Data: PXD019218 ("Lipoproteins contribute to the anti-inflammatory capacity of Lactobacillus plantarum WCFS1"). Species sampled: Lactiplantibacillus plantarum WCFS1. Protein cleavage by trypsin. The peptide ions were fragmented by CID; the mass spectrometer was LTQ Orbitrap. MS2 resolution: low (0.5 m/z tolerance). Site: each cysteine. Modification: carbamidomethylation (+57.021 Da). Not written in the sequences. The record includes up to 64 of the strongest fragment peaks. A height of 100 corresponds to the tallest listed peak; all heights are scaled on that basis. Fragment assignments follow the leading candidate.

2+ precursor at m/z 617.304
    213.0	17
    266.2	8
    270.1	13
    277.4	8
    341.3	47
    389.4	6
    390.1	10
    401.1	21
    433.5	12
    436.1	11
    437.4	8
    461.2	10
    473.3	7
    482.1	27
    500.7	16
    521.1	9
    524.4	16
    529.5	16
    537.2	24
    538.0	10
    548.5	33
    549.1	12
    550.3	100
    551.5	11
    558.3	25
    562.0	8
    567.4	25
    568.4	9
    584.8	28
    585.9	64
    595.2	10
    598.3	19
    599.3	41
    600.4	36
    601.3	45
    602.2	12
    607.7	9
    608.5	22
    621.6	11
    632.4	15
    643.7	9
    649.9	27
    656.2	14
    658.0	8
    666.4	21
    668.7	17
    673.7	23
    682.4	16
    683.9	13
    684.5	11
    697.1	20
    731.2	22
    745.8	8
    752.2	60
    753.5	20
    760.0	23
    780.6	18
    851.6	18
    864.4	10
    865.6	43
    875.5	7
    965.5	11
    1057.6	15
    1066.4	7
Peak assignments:
270.1 → b(3)
433.5 → y(7)++
436.1 → y(3)-NH3
482.1 → b(5)
550.3 → y(4)
551.5 → y(4) isotope
595.2 → b(6)-H2O
608.5 → precursor-H2O++
684.5 → b(7)
752.2 → y(6)
865.6 → y(7)
Proposed sequence: GPDVLMAPYDR
Chance of being right: 98%
PTMs: none
Share of listed intensity explained: 25%
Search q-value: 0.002
Stretches of unproven order: G1-D3, M6-A7, P8-R11